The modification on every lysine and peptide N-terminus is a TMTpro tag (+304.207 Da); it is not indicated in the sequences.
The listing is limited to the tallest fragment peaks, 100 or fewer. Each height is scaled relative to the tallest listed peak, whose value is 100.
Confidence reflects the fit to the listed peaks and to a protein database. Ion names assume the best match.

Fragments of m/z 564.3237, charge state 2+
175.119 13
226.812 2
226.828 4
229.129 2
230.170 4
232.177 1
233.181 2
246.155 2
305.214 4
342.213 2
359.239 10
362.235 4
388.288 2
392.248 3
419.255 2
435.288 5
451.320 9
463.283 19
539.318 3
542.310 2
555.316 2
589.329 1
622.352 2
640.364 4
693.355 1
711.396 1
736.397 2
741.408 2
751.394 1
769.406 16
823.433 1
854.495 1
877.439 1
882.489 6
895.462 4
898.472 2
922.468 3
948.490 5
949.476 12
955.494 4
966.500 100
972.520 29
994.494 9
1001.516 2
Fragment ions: 175.119 y1, 229.129 y2-NH3, 246.155 y2, 305.214 intact tag, 342.213 y3-NH3, 359.239 y3, 392.248 b1, 539.318 b2, 555.316 p-H2O++, 589.329 y5, 622.352 b3-H2O, 640.364 b3, 736.397 y6, 741.408 a4, 751.394 b4-H2O, 769.406 b4, 854.495 a5, 882.489 b5
Sequences that fit:
1. SFTELAR: 0.99
Modified residues: only the fixed ones; Formula: C44[13C]7H83N11[15N]2O15; Calculated monoisotopic mass: 1126.6307 Da; Share of listed intensity explained: 25%; Backbone bonds with an ion: 6 of 6; Neutral mass: 1126.633 Da

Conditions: The protein sample was treated with trypsin for digestion. Run on Orbitrap Fusion Lumos.